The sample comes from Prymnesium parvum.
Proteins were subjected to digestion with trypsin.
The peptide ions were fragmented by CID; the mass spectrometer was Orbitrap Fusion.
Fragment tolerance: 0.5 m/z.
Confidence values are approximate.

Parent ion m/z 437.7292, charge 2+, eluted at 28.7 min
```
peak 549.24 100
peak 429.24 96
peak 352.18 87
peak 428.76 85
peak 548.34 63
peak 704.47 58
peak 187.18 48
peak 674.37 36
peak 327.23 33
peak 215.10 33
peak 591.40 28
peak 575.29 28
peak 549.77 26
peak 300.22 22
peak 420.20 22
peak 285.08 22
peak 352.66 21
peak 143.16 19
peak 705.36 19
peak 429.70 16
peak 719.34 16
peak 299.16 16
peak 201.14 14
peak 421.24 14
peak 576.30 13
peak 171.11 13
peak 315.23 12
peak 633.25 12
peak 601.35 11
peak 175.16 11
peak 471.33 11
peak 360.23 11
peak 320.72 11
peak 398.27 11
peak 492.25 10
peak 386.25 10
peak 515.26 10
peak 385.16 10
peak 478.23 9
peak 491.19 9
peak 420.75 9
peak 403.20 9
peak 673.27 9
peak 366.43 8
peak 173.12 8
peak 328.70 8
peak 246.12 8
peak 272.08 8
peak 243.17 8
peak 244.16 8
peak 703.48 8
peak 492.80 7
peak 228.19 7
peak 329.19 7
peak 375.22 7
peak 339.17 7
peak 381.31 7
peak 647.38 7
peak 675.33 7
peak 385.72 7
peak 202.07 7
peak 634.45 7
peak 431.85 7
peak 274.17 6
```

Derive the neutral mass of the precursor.
It is 873.444 Da, since (m/z − 1.00728) × 2 gives that value.

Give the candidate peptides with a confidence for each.
#1 AVGVGMNAR (0.99)

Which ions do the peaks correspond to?
y1 = 175.16, y3 = 360.23, y4 = 491.19, y5 = 548.34, y6 = 647.38, y7 = 704.47, b2 = 171.11, b4 = 327.23, b6 = 515.26, a2 = 143.16, precursor-H2O++ = 428.76, y7 isotope = 705.36

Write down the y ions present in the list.
y1, y3, y4, y5, y6 and y7.

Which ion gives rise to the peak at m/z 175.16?
At m/z 175.16: y1, corresponding to the last residue (R), charge 1+.